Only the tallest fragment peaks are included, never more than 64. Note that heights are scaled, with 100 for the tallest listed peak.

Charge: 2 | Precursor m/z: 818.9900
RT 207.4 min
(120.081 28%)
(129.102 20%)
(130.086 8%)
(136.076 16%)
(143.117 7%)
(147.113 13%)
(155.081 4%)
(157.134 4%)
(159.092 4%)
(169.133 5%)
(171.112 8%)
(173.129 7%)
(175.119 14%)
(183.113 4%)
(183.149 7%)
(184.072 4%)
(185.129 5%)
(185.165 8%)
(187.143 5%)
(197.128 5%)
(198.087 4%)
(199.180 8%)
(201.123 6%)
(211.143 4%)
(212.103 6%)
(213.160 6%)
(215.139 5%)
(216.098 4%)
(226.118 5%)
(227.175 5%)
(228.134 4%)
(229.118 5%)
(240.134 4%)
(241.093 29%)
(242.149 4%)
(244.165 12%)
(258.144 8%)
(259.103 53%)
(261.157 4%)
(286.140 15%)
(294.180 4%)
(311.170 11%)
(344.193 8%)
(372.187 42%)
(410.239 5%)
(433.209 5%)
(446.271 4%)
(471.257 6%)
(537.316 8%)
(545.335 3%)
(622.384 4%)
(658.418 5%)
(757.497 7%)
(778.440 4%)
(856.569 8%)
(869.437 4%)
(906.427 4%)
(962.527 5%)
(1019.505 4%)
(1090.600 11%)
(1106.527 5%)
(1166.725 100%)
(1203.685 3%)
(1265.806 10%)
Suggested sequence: [Carbamyl]-ASGLVPNVVVLVATVR, probability 99%
Share of listed intensity explained: 61%; Protein: Monofunctional C1-tetrahydrofolate synthase, mitochondrial (MTHFD1L, Q6UB35); Protein positions: 730-745; Taxon: Homo sapiens
Labelled peaks: 143.117 [internal GL-CO], 169.133 [internal VP-CO], 171.112 [internal GL], 173.129 [internal TV-CO], 175.119 [y1], 183.113 [internal TV-H2O], 184.072 [b2-H2O], 185.165 [internal LV-CO], 197.128 [internal VP], 201.123 [internal TV], 212.103 [internal PN], 213.160 [internal LV], 240.134 [internal SGL-H2O], 241.093 [b3-H2O], 258.144 [internal SGL], 259.103 [b3], 311.170 [internal VPN], 344.193 [a4], 372.187 [b4], 410.239 [internal VPNV], 446.271 [y4], 471.257 [b5], 545.335 [y5], 658.418 [y6], 757.497 [y7], 856.569 [y8], 962.527 [b10-NH3], 1166.725 [y11], 1265.806 [y12]

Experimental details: This one is from Homo sapiens. Proteins were subjected to digestion with trypsin. MS2 fragmentation method: HCD.